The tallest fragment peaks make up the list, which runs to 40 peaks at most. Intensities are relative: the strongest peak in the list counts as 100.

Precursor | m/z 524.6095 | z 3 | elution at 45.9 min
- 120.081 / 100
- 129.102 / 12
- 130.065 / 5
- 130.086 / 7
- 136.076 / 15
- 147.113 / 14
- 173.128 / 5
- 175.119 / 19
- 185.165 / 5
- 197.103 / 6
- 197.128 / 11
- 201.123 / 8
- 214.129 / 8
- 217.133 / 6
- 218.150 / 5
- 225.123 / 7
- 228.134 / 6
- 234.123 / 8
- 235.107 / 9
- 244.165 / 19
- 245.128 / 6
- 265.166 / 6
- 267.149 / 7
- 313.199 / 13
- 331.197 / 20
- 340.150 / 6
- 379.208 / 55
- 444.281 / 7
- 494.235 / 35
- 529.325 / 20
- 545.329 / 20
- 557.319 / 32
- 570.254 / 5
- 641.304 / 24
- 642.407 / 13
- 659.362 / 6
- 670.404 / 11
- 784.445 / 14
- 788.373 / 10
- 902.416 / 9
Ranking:
#1 GRVPFINFFDGFR (prob. 50%)
#2 GRVPFLNFFDGFR (prob. 50%)
Fragment matches, taking the likeliest candidate: {"120.081": "imm(F)", "175.119": "y1", "197.103": "b2-NH3", "197.128": "int VP", "214.129": "b2", "217.133": "int PF-CO", "228.134": "int IN", "245.128": "int PF", "313.199": "b3", "379.208": "y3", "494.235": "y4", "529.325": "a5", "557.319": "b5", "641.304": "y5", "642.407": "a6", "670.404": "b6", "784.445": "b7", "788.373": "y6", "902.416": "y7"}

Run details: The digest was prepared with trypsin. Instrument and fragmentation method: Q Exactive, HCD.